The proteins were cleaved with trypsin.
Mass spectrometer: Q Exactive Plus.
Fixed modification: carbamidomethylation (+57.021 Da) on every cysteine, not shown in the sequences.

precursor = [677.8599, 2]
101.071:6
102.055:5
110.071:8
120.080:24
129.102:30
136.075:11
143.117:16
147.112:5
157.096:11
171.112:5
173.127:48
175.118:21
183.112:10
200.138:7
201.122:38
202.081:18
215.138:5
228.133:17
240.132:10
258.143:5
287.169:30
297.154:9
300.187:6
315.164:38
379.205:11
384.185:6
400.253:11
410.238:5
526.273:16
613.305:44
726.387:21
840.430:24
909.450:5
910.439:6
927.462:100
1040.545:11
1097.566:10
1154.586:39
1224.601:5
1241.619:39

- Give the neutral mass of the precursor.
  1353.705 Da, found by subtracting 1.00728 from the m/z and multiplying the difference by 2.

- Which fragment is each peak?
  120.080 is Imm-F, 143.117 is internal GI-CO, 171.112 is internal GI, 173.127 is a2, 175.118 is y1, 183.112 is b2-H2O, 200.138 is internal NL-CO, 201.122 is b2, 202.081 is internal SN, 228.133 is internal NL, 240.132 is b3-H2O, 258.143 is b3, 287.169 is a4, 297.154 is b4-H2O, 315.164 is b4, 379.205 is y3, 410.238 is b5-H2O, 526.273 is y4, 613.305 is y5, 726.387 is y6, 840.430 is y7, 909.450 is y8-H2O, 910.439 is y8-NH3, 927.462 is y8, 1040.545 is y9, 1097.566 is y10, 1154.586 is y11, 1224.601 is y12-NH3, 1241.619 is y12

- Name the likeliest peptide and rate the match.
  ISGGISNLSFGFR - 0.99